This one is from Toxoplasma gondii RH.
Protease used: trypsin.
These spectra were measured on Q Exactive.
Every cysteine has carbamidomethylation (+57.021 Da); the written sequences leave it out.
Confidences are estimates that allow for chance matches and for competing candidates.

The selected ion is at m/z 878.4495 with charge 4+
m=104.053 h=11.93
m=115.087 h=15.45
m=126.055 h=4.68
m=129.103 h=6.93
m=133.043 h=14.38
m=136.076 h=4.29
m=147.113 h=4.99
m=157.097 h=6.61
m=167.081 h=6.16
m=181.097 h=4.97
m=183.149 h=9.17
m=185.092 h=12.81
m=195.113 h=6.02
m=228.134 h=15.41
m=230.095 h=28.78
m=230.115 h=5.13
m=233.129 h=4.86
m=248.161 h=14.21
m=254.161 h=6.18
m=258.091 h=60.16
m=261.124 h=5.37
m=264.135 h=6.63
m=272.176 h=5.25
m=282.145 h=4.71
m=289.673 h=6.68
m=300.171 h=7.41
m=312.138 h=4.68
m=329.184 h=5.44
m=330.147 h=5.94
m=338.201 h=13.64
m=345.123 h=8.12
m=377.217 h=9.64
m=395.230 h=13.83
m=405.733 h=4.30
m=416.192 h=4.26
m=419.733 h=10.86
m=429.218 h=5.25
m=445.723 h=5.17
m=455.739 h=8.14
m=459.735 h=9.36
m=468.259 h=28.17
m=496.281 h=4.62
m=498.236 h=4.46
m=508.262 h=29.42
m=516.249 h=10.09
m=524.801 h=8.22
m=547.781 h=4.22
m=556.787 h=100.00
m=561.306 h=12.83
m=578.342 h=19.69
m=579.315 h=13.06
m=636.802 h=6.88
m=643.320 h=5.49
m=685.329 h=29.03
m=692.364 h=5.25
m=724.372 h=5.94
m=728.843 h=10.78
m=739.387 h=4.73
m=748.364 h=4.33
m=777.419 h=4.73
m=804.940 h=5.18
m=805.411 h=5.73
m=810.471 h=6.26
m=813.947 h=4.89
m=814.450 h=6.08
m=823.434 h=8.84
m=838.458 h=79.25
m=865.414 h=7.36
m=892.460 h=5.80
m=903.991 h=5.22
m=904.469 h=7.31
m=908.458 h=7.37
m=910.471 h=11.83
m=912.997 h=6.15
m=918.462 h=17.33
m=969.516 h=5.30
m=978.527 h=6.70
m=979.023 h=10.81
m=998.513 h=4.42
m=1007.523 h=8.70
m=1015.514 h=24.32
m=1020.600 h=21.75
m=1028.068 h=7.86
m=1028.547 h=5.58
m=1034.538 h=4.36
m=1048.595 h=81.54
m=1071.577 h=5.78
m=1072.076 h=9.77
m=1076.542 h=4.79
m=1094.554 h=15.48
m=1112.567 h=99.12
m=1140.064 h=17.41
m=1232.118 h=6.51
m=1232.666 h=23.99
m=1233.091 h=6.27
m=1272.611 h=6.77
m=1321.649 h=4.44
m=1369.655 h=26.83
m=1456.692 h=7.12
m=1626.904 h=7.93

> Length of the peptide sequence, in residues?
Length: 32 residues.

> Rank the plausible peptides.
{"RPQPVPYPLPSPPSLPTMVSPCPPPEAMIETK": "98%"}

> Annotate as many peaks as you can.
556.79 → y10^2+
1112.57 → y10
1048.60 → b9
838.46 → b7
258.09 → int. PC
508.26 → y9^2+
685.33 → y12^2+
230.10 → int. PC-28
468.26 → b8^2+
1369.66 → y12
1015.51 → y9
1020.60 → a9
578.34 → b5
1140.06 → y21^2+
918.46 → y8
1094.55 → y10-18
133.04 → imm. C(cam)
248.16 → y2
395.23 → int. PLPS
338.20 → b6^2+
579.32 → int. PSPPSL
185.09 → int. PS
104.05 → imm. M
419.73 → b7^2+
979.02 → b18^2+ isotope
728.84 → y13^2+
516.25 → int. PTMVS
1072.08 → b20^2+ isotope
459.74 → y8^2+
524.80 → b9^2+
345.12 → int. SPC
1626.90 → b15
1028.07 → b19^2+
1456.69 → y13
129.10 → y1-18
636.80 → y11^2+
978.53 → b18^2+
289.67 → b5^2+
264.14 → int. PSP-18
157.10 → int. PS-28
254.16 → b2
167.08 → int. PS-18
913.00 → b17^2+
814.45 → b15^2+ isotope
195.11 → int. PP
330.15 → int. PTM
1071.58 → b20^2+
261.12 → int. PY
969.52 → b18-18^2+
429.22 → int. PTMV
692.36 → y6
147.11 → y1
813.95 → b15^2+
233.13 → int. PY-28
282.15 → int. PSP
312.14 → int. PTM-18
496.28 → int. PSLPT
136.08 → imm. Y
547.78 → y10-18^2+